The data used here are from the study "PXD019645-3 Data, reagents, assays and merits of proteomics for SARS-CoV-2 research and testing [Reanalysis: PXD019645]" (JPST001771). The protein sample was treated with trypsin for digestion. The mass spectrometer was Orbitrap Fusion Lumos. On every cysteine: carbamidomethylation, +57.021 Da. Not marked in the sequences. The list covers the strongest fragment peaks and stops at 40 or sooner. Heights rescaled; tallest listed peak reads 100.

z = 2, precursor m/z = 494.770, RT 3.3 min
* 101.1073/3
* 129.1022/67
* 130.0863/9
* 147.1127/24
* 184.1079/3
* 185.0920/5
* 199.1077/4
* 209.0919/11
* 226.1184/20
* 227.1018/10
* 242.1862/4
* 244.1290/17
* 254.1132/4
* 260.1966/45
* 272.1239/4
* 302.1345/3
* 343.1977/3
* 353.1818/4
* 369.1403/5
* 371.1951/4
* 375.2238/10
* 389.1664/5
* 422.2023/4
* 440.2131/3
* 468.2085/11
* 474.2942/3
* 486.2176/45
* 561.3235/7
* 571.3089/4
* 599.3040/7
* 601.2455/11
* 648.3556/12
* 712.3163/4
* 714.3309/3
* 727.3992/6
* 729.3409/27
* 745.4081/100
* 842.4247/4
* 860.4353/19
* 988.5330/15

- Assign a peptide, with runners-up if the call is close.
  KDPSSVDIK (99%)

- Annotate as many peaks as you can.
  101.1073: a1 | 129.1022: y1-H2O | 130.0863: y1-NH3 | 147.1127: y1 | 185.0920: int(PS) | 226.1184: b2-H2O | 227.1018: b2-NH3 | 242.1862: y2-H2O | 244.1290: b2 | 254.1132: int(PSS-H2O) | 260.1966: y2 | 272.1239: int(PSS) | 302.1345: int(SVD) | 371.1951: int(PSSV) | 375.2238: y3 | 389.1664: int(SSVD) | 474.2942: y4 | 486.2176: int(PSSVD) | 561.3235: y5 | 599.3040: int(PSSVDI) | 648.3556: y6 | 712.3163: b7-NH3 | 727.3992: y7-H2O | 729.3409: b7 | 745.4081: y7 | 842.4247: b8 | 860.4353: y8 | 988.5330: precursor

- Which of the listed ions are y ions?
  y1, y2, y3, y4, y5, y6, y7 and y8.

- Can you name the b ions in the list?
  b2, b7 and b8.